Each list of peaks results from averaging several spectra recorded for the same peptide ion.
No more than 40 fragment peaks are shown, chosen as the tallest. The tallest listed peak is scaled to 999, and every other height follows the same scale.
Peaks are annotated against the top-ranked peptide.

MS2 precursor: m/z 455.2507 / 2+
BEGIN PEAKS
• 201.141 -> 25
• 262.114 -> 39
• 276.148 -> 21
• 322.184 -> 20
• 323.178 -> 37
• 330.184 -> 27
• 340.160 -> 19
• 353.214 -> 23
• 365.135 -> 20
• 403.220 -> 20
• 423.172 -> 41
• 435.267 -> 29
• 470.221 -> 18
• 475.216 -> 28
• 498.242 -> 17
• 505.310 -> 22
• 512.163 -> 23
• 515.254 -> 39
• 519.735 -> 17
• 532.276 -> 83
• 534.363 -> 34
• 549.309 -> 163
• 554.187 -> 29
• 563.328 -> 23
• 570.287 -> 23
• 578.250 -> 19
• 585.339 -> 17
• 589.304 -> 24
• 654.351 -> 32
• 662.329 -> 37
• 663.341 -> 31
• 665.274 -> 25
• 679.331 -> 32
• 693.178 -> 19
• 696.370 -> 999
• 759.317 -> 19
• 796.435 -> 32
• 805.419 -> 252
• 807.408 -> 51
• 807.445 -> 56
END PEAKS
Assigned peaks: 322.18 [y2 +FR], 435.27 [y3 +L], 549.31 [y4 +N], 696.37 [y5 +F], 532.28 [y4-NH3], 262.11 [internal FN]
Sequence: NVFNLFR
Reliability: almost certain, 98%
Elemental formula: C43H64N12O10
Monoisotopic mass: 908.4868 Da
Matched intensity: 54%
Order taken from the database: N1-V2, F6-R7

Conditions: The sample originates from Zea mays. Fragmentation technique: CID.